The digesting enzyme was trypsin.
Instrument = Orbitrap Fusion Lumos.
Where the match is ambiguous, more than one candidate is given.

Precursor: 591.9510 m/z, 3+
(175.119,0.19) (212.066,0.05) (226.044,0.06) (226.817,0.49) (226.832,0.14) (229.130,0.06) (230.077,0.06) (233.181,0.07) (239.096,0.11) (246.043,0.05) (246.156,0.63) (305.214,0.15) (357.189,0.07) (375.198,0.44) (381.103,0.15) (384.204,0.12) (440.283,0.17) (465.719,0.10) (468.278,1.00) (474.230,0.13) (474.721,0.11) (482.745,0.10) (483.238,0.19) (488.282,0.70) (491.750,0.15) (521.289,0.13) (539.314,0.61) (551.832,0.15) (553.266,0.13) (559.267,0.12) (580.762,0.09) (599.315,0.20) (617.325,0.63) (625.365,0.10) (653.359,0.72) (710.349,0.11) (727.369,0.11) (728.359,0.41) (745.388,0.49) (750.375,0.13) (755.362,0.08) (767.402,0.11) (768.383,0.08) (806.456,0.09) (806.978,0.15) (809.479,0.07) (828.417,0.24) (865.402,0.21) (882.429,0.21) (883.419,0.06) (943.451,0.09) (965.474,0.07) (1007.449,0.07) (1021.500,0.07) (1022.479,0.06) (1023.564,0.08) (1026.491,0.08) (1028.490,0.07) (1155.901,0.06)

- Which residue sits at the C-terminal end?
  Arginine (R)

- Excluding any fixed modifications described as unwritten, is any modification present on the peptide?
  Yes. To report: a TMTpro tag on the N-terminus and oxidation on M6.

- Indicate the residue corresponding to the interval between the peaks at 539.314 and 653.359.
  Taking the difference yields 114.045, in agreement with asparagine (N), residue mass 114.043.

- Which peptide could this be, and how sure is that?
  * [+304.2071]-YANNDM[+15.9949]QELEAR 99%

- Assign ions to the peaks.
  y_1 (175.119), y_2-NH3 (229.130), int ND (230.077), y_2 (246.156), tag ion (305.214), y_3-H2O (357.189), y_3 (375.198), a_1 (440.283), b_1 (468.278), y_4 (488.282), b_2 (539.314), y_5-H2O (599.315), y_5 (617.325), a_3 (625.365), b_3 (653.359), y_6-H2O (727.369), y_6-NH3 (728.359), y_6 (745.388), b_4-NH3 (750.375), b_4 (767.402), y_7-CH4SO (828.417), b_5-NH3 (865.402), b_5 (882.429), y_8-CH4SO (943.451), y_8 (1007.449)

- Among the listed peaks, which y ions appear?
  y1, y2, y3, y4, y5, y6 and y8.

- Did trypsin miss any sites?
  No missed sites.

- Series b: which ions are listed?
  b1, b2, b3, b4 and b5.

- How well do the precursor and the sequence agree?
  Calculation gives m/z 591.9514, hence an error of -0.7 ppm.